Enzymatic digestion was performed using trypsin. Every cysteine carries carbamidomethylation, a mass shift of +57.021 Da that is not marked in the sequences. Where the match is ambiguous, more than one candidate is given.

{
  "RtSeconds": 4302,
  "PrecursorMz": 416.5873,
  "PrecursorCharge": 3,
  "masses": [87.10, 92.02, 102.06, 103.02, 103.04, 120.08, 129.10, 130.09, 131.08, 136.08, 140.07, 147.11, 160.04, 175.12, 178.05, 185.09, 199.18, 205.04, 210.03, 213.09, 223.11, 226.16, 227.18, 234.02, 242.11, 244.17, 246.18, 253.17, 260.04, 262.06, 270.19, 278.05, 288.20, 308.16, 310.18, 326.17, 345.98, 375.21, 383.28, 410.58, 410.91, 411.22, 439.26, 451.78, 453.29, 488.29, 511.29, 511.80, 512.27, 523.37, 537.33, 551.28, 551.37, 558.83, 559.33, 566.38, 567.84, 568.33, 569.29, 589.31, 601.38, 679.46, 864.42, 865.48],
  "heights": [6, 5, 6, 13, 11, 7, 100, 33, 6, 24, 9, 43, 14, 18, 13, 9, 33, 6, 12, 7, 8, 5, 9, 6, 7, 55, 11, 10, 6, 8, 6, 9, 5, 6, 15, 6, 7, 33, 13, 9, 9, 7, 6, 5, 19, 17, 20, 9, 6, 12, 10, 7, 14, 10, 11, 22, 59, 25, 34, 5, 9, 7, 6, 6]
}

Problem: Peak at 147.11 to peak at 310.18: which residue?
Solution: Peak-to-peak difference 163.07; matches tyrosine (Y), residue mass 163.06.

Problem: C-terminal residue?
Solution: That is lysine (K).

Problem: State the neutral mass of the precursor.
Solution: That works out to 1246.740 Da: (m/z − 1.00728) × 3.

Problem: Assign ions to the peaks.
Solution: {"y_1-H2O": 129.10, "y_1-NH3": 130.09, "immonium Y": 136.08, "y_1": 147.11, "a_2": 199.18, "b_2": 227.18, "y_2": 310.18, "b_3": 383.28, "precursor-H2O 3+": 410.58, "precursor-NH3 3+": 410.91, "int RPAK": 453.29, "y_9 2+": 511.29, "y_4": 512.27, "a_5": 523.37, "y_5-H2O": 551.28, "b_5": 551.37, "y_10-H2O 2+": 558.83, "y_10-H2O 2+ M+1": 559.33, "y_10 2+": 567.84, "y_5": 569.29, "b_6": 679.46, "y_8": 865.48}

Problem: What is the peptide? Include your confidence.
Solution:
#1 LLRPAKGTTYK | 99%

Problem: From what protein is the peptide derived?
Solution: Signal transduction protein TRAP (traP, Q7A2Q4), residues 105 to 115.